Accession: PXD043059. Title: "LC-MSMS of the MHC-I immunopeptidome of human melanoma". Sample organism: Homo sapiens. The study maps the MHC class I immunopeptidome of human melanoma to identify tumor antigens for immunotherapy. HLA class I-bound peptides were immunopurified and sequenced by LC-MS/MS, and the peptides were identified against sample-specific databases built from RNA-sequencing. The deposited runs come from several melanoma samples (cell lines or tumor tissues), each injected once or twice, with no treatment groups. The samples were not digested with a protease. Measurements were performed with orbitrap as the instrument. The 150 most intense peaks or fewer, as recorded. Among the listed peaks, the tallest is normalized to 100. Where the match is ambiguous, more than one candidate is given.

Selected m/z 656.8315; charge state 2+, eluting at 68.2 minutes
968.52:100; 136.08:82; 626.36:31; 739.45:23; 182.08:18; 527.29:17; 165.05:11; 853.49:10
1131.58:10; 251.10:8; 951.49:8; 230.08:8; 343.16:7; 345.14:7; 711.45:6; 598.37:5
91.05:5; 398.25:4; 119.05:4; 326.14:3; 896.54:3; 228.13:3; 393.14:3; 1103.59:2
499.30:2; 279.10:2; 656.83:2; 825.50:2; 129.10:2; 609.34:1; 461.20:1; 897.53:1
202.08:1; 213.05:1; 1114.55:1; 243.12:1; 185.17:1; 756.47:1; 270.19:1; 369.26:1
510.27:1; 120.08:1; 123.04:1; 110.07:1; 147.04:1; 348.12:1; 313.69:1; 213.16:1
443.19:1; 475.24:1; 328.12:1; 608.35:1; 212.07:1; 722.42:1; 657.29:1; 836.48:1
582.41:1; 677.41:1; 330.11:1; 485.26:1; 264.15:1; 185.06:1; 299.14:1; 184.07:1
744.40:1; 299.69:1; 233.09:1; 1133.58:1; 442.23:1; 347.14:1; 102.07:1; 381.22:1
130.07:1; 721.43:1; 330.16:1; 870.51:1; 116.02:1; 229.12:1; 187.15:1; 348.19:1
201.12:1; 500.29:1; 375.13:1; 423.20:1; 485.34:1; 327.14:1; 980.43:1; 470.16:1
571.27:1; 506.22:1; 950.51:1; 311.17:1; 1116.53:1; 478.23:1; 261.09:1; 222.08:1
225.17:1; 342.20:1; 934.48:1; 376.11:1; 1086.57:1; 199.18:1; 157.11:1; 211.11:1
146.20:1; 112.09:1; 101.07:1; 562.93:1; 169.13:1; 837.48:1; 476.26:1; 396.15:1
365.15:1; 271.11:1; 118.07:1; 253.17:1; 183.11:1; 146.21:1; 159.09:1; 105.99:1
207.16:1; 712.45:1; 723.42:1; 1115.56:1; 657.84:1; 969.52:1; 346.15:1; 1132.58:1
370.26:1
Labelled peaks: immonium Q (101.07), immonium R-NH3 (112.09), immonium Y (136.08), y1 (182.08), int VL-CO (185.17), int EV-CO (201.12), int ND-CO (202.08), int EV-H2O (211.11), int VL (213.16), int LN (228.13), int EV (229.12), int ND (230.08), int DY-CO (251.10), b2-NH3 (253.17), b2 (270.19), int DY (279.10), b5^2 (313.69), int EVL (342.20), int LND (343.16), y2 (345.14), y2 M+1 (346.15), b3-NH3 (381.22), int NDY (393.14), b3 (398.25), int VLND (442.23), a4 (499.30), int LNDY (506.22), b4-NH3 (510.27), b4 (527.29), a5 (598.37), b5-H2O (608.35), b5-NH3 (609.34), b5 (626.36), precursor^2 (656.83), a6 (711.45), a6 M+1 (712.45), b6-H2O (721.43), b6-NH3 (722.42), b6 (739.45), a7 (825.50), b7 (853.49), b8-H2O (950.51), b8-NH3 (951.49), b8 (968.52), b8 M+1 (969.52), a9 (1103.59), b9-NH3 (1114.55), b9-NH3 M+1 (1115.56), b9 (1131.58), b9 M+1 (1132.58)
Possible peptides:
1. RLQEVLNDYY | 0.99
Mods: none; Formula: C59H89N15O19; Monoisotopic mass: 1311.6459 Da; Mass error: +1.9 ppm; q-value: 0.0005; From protein: Protein LTV1 homolog (LTV1, Q96GA3); Location: 293-302; Neutral mass: 1311.648 Da